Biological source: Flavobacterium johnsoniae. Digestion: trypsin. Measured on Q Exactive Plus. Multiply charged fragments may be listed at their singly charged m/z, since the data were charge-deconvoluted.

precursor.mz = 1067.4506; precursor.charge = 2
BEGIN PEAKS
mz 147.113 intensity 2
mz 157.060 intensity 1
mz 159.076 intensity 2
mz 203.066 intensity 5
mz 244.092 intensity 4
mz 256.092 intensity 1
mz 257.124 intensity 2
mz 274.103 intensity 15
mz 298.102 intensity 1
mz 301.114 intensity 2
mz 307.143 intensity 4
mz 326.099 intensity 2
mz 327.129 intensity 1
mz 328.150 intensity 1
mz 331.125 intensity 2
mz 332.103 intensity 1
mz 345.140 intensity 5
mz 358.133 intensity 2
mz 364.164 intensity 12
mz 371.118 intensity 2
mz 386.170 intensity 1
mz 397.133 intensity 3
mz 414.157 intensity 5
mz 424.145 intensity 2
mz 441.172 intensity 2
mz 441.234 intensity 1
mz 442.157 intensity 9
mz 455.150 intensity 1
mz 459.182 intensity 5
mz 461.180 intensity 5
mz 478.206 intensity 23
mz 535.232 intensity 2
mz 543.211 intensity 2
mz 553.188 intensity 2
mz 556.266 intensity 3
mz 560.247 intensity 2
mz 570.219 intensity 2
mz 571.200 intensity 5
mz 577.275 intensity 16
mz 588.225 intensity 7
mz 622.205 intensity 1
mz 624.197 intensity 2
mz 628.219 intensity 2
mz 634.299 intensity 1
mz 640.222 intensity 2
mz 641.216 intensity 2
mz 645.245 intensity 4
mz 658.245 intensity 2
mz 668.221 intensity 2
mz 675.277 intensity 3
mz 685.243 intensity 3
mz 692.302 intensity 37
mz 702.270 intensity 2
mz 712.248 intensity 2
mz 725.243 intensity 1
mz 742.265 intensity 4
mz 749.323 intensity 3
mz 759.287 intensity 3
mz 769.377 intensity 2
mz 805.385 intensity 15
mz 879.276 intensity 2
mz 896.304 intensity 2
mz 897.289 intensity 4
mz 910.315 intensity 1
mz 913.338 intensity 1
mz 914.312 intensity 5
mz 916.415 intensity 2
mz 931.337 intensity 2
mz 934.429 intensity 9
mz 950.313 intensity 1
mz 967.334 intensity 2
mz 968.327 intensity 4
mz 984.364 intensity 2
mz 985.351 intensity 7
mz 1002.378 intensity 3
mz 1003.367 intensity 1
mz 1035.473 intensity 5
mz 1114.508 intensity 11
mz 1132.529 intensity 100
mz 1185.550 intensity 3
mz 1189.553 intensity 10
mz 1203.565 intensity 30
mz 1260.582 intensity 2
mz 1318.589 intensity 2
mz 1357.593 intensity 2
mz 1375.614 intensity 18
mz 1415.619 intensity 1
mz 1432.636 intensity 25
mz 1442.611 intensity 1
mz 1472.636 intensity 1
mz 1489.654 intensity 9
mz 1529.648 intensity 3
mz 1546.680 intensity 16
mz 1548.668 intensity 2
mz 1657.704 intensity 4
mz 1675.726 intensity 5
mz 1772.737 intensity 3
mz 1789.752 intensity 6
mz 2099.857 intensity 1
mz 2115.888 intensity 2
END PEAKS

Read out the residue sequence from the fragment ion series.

Precursor m/z = 1067.4506, charge = 2+, neutral mass = 2132.887 Da.

y ladder (C-terminus first), start = water + proton (19.018):
y1 147.113: +128.095 = K
y2 307.143: +160.030 = C(+57.02)
y3 364.164: +57.021 = G
y4 478.206: +114.042 = N
y5 577.275: +99.069 = V
y6 692.302: +115.027 = D
y7 805.385: +113.083 = L/I
y8 934.429: +129.044 = E
y9 1035.473: +101.044 = T
y10 1132.529: +97.056 = P
y11 1203.565: +71.036 = A
y12 1375.614: +172.049 = D(+57.02)
y13 1432.636: +57.022 = G
y14 1546.680: +114.044 = N
y15 1675.726: +129.046 = E
y16 1789.752: +114.026 = N
From the final y ion to the whole peptide (MH+): 344.14 = a gap that this step does not resolve

From a start of one proton (1.007), the b ions read from the N-terminal end:
b2 203.066: +202.059 = possibly A + M, or D + S (order not shown)
b3 274.103: +71.037 = A
b4 345.140: +71.037 = A
b5 459.182: +114.042 = N
b6 588.225: +129.043 = E
b7 702.270: +114.045 = N
b8 759.287: +57.017 = G
b9 931.337: +172.050 = D(+57.02)
b10 1002.378: +71.041 = A
b(n) 1442.611: +440.233 = a gap that this step does not resolve

Result: [gap 202.059]AANENGD[Carbamidomethyl]APTELDVNGC[Carbamidomethyl]K, incomplete where a mass is shown. Any L could be I.

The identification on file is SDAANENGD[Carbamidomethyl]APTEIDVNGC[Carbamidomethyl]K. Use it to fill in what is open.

202.059 Da is SD, whose residues add up to 202.059.
Total: 2132.892 Da calculated, 2132.887 Da from the precursor.

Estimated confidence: 90%
Ion assignments:
147.113: y1
203.066: b2
244.092: int. NE
256.092: b3-H2O
257.124: int. AAN
274.103: b3
301.114: int. ENG
307.143: y2
327.129: b4-H2O
328.150: int. PTE
332.103: int. NGC[Carbamidomethyl]
345.140: b4
358.133: int. NEN
364.164: y3
386.170: int. AANE
441.172: b5-H2O
441.234: int. PTEI
442.157: b5-NH3
459.182: b5
461.180: y4-NH3
478.206: y4
560.247: y5-NH3
570.219: b6-H2O
571.200: b6-NH3
577.275: y5
588.225: b6
675.277: y6-NH3
685.243: b7-NH3
692.302: y6
702.270: b7
742.265: b8-NH3
759.287: b8
805.385: y7
914.312: b9-NH3
916.415: y8-H2O
931.337: b9
934.429: y8
984.364: b10-H2O
985.351: b10-NH3
1002.378: b10
1035.473: y9
1114.508: y10-H2O
1132.529: y10
1185.550: y11-H2O
1203.565: y11
1357.593: y12-H2O
1375.614: y12
1415.619: y13-NH3
1432.636: y13
1442.611: b14
1529.648: y14-NH3
1546.680: y14
1657.704: y15-H2O
1675.726: y15
1772.737: y16-NH3
1789.752: y16